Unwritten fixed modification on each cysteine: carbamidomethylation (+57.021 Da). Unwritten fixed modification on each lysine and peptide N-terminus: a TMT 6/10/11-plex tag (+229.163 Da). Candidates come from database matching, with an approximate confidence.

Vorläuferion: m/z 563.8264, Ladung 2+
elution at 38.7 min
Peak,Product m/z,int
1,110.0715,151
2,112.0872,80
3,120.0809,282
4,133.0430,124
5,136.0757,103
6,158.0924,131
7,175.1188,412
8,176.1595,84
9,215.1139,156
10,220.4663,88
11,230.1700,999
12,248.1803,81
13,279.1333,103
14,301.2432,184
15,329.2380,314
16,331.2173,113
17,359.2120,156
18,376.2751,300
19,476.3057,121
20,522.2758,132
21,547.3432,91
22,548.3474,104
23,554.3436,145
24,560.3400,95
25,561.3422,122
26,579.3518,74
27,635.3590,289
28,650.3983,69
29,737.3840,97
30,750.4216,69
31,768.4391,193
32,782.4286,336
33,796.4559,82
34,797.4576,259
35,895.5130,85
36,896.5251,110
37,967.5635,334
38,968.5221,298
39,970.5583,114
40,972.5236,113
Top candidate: EYLFIGR (confident, 99%)
Modified residues: only the fixed ones
Calculated mass: 1125.6385 Da
Precursor mass error: -0.3 ppm
Matched intensity: 48%
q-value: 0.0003
Fragment ions:
112.09,Imm-R-NH3
120.08,Imm-F
136.08,Imm-Y
158.09,y1-NH3
175.12,y1
215.11,y2-NH3
230.17,whole tag
331.22,a1
359.21,b1
522.28,b2
635.36,b3
768.44,y6
782.43,b4
895.51,b5

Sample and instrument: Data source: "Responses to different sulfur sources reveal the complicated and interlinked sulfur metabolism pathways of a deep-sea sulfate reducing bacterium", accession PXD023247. Origin (species): Oceanidesulfovibrio marinus. The proteins were cleaved with trypsin. The instrument in this experiment was Q Exactive Plus; ions were fragmented by HCD.